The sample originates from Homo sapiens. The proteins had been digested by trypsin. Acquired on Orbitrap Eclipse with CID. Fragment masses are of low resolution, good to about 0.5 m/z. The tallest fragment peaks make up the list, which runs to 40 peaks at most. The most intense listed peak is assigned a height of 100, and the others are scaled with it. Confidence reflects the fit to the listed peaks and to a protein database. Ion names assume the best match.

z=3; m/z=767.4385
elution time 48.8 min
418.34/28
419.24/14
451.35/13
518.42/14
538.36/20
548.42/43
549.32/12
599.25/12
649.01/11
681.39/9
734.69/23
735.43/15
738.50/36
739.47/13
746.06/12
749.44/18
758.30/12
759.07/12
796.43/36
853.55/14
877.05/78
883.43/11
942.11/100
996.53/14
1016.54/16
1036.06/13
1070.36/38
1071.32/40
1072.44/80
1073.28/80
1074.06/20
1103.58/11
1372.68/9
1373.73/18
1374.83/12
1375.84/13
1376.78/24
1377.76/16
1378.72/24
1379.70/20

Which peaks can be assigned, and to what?
b1 = 418.34; y1 = 451.35; y2 = 548.42; y2 iso1 = 549.32; y6²⁺ = 649.01; y8²⁺ = 749.44; b10²⁺ = 877.05; y11²⁺ = 942.11; b7 = 1103.58

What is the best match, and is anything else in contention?
* (tmtpro)-LPEC(cam)EAVC(cam)GK(tmtpro)PK(tmtpro) (high, 99%)

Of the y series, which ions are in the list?
y1, y2, y6, y8 and y11.

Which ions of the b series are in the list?
b1, b7 and b10.

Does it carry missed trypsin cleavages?
Missed cleavages: none.